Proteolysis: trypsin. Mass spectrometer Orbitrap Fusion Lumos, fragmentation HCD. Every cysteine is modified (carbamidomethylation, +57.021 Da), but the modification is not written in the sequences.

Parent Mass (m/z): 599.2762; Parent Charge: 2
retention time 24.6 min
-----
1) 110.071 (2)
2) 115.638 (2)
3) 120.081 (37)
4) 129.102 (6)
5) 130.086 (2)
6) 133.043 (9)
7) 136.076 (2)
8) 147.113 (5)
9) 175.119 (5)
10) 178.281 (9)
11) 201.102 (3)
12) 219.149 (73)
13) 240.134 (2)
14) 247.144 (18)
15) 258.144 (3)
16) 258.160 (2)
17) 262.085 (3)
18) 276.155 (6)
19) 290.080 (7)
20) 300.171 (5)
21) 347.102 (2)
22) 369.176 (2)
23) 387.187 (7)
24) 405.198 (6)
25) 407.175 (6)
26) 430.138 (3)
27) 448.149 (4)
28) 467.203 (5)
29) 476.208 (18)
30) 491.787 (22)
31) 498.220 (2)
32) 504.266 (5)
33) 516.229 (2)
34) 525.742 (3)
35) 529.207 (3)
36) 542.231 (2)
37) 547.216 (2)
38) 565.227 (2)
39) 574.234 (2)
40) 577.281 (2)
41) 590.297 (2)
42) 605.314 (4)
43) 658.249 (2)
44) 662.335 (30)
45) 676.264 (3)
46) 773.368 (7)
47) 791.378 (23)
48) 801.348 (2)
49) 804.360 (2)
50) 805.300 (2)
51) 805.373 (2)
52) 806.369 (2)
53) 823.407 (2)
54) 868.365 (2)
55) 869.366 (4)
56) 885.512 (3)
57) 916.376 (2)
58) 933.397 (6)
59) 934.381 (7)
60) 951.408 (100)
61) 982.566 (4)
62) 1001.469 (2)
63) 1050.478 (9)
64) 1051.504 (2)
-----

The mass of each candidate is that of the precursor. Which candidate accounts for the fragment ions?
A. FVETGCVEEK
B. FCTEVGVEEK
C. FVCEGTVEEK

C; FVCEGTVEEK. The b and y ions that match come to 9 for A, 6 for B and 13 for C.

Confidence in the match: high
Annotation:
mz,ion
120.081,imm(F)
129.102,y1-18
130.086,y1-17
133.043,imm(C(cam))
147.113,y1
219.149,a2
247.144,b2
258.144,y2-18
262.085,int. CE-28
276.155,y2
290.080,int. CE
347.102,int. CEG
387.187,y3-18
405.198,y3
407.175,b3
448.149,int. CEGT
467.203,y8-18^2
476.208,y8^2
504.266,y4
525.742,y9^2
605.314,y5
662.335,y6
773.368,y7-18
791.378,y7
933.397,y8-18
934.381,y8-17
951.408,y8
1050.478,y9